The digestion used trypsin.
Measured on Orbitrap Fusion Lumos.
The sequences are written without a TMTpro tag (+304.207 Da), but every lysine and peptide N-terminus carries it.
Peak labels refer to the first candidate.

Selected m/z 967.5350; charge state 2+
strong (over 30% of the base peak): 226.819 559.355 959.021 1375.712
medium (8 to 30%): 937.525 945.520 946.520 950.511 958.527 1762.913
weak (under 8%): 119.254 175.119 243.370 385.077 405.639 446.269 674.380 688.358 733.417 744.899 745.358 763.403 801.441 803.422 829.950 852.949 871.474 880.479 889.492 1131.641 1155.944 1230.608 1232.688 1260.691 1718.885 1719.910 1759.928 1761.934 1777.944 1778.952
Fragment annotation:
m/z 175.12: y1 +R
m/z 446.27: y4 +LGT
m/z 559.36: y5 +L
m/z 674.38: y6 +D
m/z 803.42: y7 +E
m/z 733.42: b4
m/z 1131.64: b7 +RIE
m/z 1260.69: b8 +E
m/z 1375.71: b9 +D
m/z 688.36: b9^2+
m/z 744.90: b10^2+ +L
m/z 801.44: b11^2+ +L
m/z 829.95: b12^2+ +G
m/z 1759.93: b13 +T
m/z 880.48: b13^2+
m/z 763.40: y13-NH3^2+
m/z 871.47: b13-H2O^2+
m/z 1232.69: a8
m/z 958.53: p-H2O^2+
m/z 959.02: p-NH3^2+
Best hit: SNNIRIEEDLLGTR (confidence 99%)
Modified residues: only the fixed ones | Theoretical neutral mass: 1933.0553 Da | Bond coverage: 8 of 13 | Residues whose order the peaks leave open: S1-I4, R5-E7